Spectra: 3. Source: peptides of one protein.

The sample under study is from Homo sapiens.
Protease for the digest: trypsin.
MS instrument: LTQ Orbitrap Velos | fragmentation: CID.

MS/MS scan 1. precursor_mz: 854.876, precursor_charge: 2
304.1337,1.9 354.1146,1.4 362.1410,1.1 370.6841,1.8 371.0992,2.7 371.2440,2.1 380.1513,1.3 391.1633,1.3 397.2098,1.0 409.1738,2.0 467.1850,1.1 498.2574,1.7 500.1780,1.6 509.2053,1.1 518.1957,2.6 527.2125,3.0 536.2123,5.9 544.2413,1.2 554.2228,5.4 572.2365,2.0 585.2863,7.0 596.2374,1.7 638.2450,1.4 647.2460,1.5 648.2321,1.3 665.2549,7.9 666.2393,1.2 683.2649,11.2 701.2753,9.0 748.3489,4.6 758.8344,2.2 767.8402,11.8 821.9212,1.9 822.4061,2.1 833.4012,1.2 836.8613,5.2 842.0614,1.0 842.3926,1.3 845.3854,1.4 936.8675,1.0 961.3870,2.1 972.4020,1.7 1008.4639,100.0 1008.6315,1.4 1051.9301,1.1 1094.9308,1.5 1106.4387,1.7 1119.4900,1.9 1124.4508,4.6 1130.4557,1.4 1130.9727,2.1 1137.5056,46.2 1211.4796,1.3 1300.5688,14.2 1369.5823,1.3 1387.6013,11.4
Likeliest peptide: SSFSYEPYYSTSYK, very strong, 99%
Fragment matches: 304.1337 b3-H2O | 391.1633 b4-H2O | 397.2098 y3 | 409.1738 b4 | 498.2574 y4 | 527.2125 FSYE internal | 544.2413 a5 | 554.2228 b5-H2O | 572.2365 b5 | 585.2863 y5 | 683.2649 b6-H2O | 701.2753 b6 | 748.3489 y6 | 758.8344 y12-H2O++ | 767.8402 y12++ | 961.3870 b8 | 1008.4639 y8 | 1106.4387 b9-H2O | 1119.4900 y9-H2O | 1124.4508 b9 | 1137.5056 y9 | 1211.4796 b10 | 1300.5688 y10 | 1369.5823 y11-H2O | 1387.6013 y11

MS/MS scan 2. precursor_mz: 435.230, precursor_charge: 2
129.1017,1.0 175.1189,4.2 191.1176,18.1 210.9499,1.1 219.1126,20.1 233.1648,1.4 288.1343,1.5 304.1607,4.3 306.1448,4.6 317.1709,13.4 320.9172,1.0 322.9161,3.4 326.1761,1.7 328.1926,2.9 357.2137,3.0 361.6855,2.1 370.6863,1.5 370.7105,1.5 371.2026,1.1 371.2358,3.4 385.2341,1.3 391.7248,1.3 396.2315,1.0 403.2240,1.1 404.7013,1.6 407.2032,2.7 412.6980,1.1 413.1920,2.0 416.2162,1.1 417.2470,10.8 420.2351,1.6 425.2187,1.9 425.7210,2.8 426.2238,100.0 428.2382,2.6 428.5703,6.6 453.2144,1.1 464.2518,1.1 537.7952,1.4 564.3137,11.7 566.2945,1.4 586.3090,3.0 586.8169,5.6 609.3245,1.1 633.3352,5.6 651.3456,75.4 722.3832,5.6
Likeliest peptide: FASFIER, very strong, 99%
Fragment matches: 175.1189 y1 | 191.1176 a2 | 219.1126 b2 | 288.1343 b3-H2O | 304.1607 y2 | 306.1448 b3 | 317.1709 y5-H2O++ | 326.1761 y5++ | 417.2470 y3 | 425.2187 a4 | 426.2238 p-H2O++ | 453.2144 b4 | 564.3137 y4 | 566.2945 b5 | 633.3352 y5-H2O | 651.3456 y5 | 722.3832 y6

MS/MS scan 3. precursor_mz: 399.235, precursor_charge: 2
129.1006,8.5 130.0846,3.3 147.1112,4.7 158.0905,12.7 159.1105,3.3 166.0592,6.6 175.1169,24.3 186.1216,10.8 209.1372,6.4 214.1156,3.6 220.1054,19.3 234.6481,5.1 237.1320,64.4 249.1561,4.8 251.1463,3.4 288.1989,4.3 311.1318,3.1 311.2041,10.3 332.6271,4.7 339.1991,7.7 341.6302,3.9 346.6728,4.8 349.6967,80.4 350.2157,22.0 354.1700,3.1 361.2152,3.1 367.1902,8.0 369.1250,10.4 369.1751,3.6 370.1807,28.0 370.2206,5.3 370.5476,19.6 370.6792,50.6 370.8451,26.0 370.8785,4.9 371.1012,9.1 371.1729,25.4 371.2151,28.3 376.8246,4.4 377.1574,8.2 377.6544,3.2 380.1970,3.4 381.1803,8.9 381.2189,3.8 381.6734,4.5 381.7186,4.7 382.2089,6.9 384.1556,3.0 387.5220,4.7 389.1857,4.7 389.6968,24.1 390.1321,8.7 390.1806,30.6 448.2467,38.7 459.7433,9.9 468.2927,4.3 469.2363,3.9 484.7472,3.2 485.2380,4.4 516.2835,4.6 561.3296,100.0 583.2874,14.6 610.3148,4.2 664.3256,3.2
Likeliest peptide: VHISSVR, very strong, 98%
Fragment matches: 158.0905 y1-NH3 | 175.1169 y1 | 209.1372 a2 | 237.1320 b2 | 251.1463 HI internal | 349.6967 y6++ | 350.2157 b3 | 361.2152 y3 | 448.2467 y4 | 561.3296 y5

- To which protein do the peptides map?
  Neurofilament light polypeptide (NEFL, P07196).

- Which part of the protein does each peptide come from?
  SSFSYEPYYSTSYK (2-15), VHISSVR (24-30), FASFIER (101-107).

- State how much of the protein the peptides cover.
  Out of 543 residues, 28; that is 5%.